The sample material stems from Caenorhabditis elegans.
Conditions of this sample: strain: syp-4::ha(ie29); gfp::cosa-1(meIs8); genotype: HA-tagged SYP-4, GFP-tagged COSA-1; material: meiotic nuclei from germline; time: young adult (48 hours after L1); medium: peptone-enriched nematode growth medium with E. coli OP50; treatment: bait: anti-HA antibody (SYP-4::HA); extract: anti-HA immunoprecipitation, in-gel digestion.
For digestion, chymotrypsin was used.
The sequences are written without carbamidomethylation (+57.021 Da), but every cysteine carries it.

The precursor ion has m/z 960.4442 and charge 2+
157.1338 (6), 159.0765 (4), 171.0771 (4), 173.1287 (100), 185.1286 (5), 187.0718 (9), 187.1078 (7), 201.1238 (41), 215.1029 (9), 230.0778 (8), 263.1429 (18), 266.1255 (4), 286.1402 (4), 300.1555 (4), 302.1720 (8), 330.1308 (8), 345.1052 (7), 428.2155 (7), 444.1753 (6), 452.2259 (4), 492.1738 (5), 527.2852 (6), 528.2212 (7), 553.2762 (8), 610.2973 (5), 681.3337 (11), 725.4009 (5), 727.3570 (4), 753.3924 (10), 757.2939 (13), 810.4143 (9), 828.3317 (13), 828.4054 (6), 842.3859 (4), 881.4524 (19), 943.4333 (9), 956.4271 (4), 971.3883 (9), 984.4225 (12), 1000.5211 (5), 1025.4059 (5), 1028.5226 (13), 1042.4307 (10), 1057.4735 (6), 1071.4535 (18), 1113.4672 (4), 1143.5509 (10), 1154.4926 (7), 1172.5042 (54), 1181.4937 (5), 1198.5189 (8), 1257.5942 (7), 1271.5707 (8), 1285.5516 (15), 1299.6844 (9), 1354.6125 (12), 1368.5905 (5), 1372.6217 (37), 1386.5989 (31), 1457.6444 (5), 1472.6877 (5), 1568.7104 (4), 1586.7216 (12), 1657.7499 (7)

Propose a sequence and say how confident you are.
TVTSGVAHGAFDNDVDALM (confidence 0.90)

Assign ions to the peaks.
y2 at 263.1429 | b2 at 201.1238 | b3 at 302.1720 | b8 at 753.3924 | b9 at 810.4143 | b10 at 881.4524 | b11 at 1028.5226 | b12 at 1143.5509 | b13 at 1257.5942 | b14 at 1372.6217 | b16 at 1586.7216 | b17 at 1657.7499 | y14-17 at 1457.6444 | b5-18 at 428.2155 | b6-18 at 527.2852 | b14-18 at 1354.6125 | b16-18 at 1568.7104 | a2 at 173.1287 | a8 at 725.4009 | a11 at 1000.5211 | int AL-28 at 157.1338 | int DA-28 at 159.0765 | int AL at 185.1286 | int DA at 187.0718 | int DV-28 at 187.1078 | int DV at 215.1029 | int DN at 230.0778 | int AHG at 266.1255 | int VDA at 286.1402 | int DAL at 300.1555 | int DVD at 330.1308 | int DND at 345.1052 | int DNDV at 444.1753 | int FDND at 492.1738

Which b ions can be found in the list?
b2, b3, b8, b9, b10, b11, b12, b13, b14, b16 and b17.

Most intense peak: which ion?
For m/z 173.1287, the assignment is a2: the first 2 residues (TV), charge 1+, minus CO.

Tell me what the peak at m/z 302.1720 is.
m/z 302.1720 is due to b3, that is, the first 3 residues (TVT), charge 1+.

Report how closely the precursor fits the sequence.
The theoretical m/z is 960.4438, which gives an error of +0.4 ppm.